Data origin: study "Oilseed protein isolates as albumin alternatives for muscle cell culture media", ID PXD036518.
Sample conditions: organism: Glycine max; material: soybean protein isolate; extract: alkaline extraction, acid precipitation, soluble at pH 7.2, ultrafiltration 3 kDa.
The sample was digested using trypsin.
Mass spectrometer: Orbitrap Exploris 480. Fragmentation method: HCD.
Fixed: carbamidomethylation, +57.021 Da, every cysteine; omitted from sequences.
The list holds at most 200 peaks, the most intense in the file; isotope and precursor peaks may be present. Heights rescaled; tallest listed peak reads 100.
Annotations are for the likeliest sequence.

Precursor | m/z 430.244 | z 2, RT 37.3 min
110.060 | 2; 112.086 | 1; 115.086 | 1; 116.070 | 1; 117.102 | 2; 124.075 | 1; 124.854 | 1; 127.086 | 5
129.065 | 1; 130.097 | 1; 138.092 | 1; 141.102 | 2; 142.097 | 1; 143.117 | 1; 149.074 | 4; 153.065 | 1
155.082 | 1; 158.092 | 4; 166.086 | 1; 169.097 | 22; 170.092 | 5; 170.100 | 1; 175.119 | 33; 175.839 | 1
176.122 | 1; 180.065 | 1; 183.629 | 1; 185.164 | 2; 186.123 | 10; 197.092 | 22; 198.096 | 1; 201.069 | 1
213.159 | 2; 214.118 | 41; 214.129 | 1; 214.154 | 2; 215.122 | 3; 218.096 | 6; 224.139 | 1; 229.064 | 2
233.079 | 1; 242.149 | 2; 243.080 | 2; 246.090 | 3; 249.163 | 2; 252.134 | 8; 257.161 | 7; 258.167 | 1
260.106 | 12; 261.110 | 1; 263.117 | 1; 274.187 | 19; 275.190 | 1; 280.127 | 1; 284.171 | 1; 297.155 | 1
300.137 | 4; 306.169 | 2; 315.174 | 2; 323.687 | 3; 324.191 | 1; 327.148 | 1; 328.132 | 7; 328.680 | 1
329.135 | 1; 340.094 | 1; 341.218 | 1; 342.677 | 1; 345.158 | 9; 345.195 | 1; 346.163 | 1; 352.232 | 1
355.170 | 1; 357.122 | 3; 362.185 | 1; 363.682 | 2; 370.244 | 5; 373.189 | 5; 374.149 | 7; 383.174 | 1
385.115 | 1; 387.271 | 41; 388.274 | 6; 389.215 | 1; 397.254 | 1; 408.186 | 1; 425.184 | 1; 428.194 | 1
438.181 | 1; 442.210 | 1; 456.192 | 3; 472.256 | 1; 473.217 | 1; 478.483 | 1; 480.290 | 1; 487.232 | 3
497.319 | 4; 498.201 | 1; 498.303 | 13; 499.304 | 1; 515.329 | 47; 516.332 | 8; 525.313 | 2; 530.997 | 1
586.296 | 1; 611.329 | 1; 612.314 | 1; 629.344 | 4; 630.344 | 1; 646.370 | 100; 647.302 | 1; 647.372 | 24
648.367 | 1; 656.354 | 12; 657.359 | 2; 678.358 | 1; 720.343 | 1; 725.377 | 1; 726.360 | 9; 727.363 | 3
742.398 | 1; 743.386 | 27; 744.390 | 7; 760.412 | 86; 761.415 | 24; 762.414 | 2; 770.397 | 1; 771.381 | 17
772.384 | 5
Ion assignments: 112.086 Imm-R-NH3, 158.092 y1-NH3, 175.119 y1, 176.122 y1 isotope, 185.164 int(IV-CO), 186.123 a2, 197.092 b2-NH3, 198.096 b2-NH3 isotope, 213.159 int(IV), 214.118 b2, 214.154 int(QI-CO), 215.122 b2 isotope, 218.096 int(NM-CO), 242.149 int(QI), 246.090 int(NM), 257.161 y2-NH3, 258.167 y4^2, 260.106 int(MQ), 261.110 int(MQ) isotope, 274.187 y2, 275.190 y2 isotope, 315.174 y5-NH3^2, 323.687 y5^2, 324.191 y5^2 isotope, 327.148 b3-H2O, 328.132 b3-NH3, 329.135 b3-NH3 isotope, 341.218 int(QIV), 345.158 b3, 346.163 b3 isotope, 370.244 y3-NH3, 373.189 int(MQI), 374.149 int(NMQ), 387.271 y3, 388.274 y3 isotope, 456.192 b4-NH3, 472.256 int(MQIV), 473.217 b4, 487.232 int(NMQI), 497.319 y4-H2O, 498.303 y4-NH3, 499.304 y4-NH3 isotope, 515.329 y4, 516.332 y4 isotope, 586.296 b5, 629.344 y5-NH3, 630.344 y5-NH3 isotope, 646.370 y5, 647.372 y5 isotope, 743.386 y6-NH3, 744.390 y6-NH3 isotope, 760.412 y6, 761.415 y6 isotope, 762.414 y6 2nd isotope
Top hit: VNMQIVR
Estimated probability: 99%
Modifications: none
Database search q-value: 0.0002
Organism: Glycine max
Observed mass: 858.473 Da